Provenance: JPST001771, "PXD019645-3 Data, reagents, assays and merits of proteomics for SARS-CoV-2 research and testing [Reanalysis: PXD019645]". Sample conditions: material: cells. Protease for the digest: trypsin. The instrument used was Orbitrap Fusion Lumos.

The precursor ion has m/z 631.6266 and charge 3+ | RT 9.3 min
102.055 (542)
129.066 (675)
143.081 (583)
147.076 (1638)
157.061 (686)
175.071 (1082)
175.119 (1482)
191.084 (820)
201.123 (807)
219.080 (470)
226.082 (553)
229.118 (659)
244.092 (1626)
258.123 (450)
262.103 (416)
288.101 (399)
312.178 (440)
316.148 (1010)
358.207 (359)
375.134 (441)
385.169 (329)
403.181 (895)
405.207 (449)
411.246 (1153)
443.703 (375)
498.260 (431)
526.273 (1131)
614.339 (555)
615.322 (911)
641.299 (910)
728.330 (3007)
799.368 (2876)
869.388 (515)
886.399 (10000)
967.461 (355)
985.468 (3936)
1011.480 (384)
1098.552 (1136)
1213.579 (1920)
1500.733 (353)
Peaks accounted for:
| m/z | ion |
|---|---|
| 175.119 | y1 +R |
| 312.178 | y2 +H |
| 411.246 | y3 +V |
| 526.273 | y4 +D |
| 641.299 | y5 +D |
| 728.330 | y6 +S |
| 799.368 | y7 +A |
| 886.399 | y8 +S |
| 443.703 | y8^2 |
| 985.468 | y9 +V |
| 1098.552 | y10 +L |
| 1213.579 | y11 +D |
| 1500.733 | y14 +SSI |
| 175.071 | b2 +SS |
| 262.103 | b3 +S |
| 967.461 | y9-H2O |
| 157.061 | b2-H2O |
| 244.092 | b3-H2O |
| 375.134 | b4-H2O |
| 147.076 | a2 |
| 191.084 | internal-SM-CO |
| 201.123 | internal-SI |
| 219.080 | internal-SM |
| 229.118 | internal-ID |
| 316.148 | internal-SID |
| 403.181 | internal-SSID |
Candidates:
1) SSSMSSIDLVSASDDVHR (0.99)
Formula: C75H125N23O32S
Explained intensity: 85%
Neutral mass: 1891.858 Da
Stretches of unproven order: S5-I7